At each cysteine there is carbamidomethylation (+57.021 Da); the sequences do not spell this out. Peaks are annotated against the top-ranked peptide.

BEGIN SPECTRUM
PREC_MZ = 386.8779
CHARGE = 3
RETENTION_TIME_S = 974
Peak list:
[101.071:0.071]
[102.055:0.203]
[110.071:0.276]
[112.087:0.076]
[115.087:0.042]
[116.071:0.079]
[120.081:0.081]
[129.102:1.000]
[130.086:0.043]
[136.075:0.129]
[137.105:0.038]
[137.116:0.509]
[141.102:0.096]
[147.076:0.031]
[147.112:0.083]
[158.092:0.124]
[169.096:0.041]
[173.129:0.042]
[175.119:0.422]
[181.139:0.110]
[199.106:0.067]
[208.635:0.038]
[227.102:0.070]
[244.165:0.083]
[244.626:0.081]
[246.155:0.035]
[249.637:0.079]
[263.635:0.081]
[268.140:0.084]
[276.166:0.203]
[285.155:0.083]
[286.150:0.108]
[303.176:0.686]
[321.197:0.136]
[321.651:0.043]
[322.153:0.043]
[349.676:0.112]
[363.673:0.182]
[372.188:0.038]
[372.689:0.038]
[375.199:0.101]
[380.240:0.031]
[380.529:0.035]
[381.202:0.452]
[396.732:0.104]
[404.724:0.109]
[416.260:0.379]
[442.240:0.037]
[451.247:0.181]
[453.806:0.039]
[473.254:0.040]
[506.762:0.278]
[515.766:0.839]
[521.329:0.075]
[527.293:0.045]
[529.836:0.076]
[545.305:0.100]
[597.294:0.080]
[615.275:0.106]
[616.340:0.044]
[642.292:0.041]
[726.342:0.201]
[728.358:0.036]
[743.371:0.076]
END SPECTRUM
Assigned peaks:
y1+	175.119
y2+	246.155
y3+	303.176
y4+	416.260
y4++	208.635
y5+	545.305
y6+	616.340
y8++	451.247
y9++	515.766
b6+	743.371
b6++	372.188
y1-NH3+	158.092
y3-NH3+	286.150
y5-H2O+	527.293
y7-NH3+	728.358
y8-H2O++	442.240
y9-H2O++	506.762
b4-NH3++	263.635
b5-NH3+	597.294
b6-NH3+	726.342
b6-NH3++	363.673
parent-NH3+++	381.202
immonium E	102.055
immonium R-NH3	112.087
Peptide: KEREAELGAR
Probability: 0.99
Formula: C47H83N17O17; Theoretical neutral mass: 1157.6153 Da; Precursor neutral mass: 1157.612 Da; Order not shown by the fragments: R3-E4

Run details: The sample was obtained from Homo sapiens. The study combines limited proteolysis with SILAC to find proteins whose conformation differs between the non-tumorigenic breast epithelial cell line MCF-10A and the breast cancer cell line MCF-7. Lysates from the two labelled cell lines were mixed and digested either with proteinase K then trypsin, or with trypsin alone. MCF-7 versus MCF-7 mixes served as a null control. Protein cleavage by trypsin. Frag. method: HCD.